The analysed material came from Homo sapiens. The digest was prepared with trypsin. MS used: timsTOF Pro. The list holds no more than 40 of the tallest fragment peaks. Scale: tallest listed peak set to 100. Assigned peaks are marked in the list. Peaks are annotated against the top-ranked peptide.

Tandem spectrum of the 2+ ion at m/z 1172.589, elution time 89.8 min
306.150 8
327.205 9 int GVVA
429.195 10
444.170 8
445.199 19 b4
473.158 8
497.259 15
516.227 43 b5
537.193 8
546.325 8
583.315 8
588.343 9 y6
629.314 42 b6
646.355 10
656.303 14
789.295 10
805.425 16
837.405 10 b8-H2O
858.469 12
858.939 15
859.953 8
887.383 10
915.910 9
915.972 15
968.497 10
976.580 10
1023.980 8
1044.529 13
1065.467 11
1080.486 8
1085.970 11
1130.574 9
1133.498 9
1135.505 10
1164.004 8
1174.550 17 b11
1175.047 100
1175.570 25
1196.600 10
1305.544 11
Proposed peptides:
1. DLSEALPETSMDPITGVGVVASR (low)
Measured neutral mass: 2343.163 Da